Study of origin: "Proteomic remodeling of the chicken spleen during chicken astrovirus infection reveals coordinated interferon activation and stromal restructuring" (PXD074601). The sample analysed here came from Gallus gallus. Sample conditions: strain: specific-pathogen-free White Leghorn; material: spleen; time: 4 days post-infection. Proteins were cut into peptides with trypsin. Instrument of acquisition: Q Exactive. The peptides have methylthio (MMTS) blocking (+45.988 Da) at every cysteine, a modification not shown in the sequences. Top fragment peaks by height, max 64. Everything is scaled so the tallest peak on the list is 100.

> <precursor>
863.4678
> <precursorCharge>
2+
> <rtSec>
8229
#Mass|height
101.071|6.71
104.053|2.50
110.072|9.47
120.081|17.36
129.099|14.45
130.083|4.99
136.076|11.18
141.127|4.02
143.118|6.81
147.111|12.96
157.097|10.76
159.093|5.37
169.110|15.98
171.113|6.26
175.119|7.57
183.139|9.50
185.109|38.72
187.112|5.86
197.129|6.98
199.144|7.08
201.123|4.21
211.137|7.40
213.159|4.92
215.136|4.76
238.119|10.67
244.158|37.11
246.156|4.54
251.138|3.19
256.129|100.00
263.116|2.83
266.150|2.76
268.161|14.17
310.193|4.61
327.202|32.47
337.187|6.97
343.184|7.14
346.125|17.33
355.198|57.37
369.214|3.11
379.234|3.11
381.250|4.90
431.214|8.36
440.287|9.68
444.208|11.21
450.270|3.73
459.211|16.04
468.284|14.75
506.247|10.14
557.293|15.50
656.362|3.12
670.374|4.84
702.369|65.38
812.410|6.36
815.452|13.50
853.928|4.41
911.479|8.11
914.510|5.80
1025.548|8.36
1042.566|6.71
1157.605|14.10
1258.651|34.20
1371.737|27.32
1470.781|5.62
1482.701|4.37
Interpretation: SPAVITDQVIPVCLPK (confidence 99%)
Mods: only the fixed ones
Error: +0.3 ppm
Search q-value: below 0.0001
Protein match: Plasminogen (PLG, F1NWX6)
Annotation: b3 at 256.129 | y6 at 702.369 | b4 at 355.198 | y11 at 1258.651 | a4 at 327.202 | y12 at 1371.737 | int PVC at 346.125 | int IPVC at 459.211 | b5 at 468.284 | y10 at 1157.605 | y7 at 815.452 | y1 at 147.111 | int TDQV at 444.208 | a2 at 157.097 | b3-H2O at 238.119 | y4 at 506.247 | a5 at 440.287 | y9-NH3 at 1025.548 | b9 at 911.479 | int PV at 197.129 | b4-H2O at 337.187 | int AV-CO at 143.118 | y9 at 1042.566 | immonium Q at 101.071 | b8 at 812.410 | int AV at 171.113 | y8 at 914.510 | int VI at 213.159 | int PAVI at 381.250 | b5-H2O at 450.270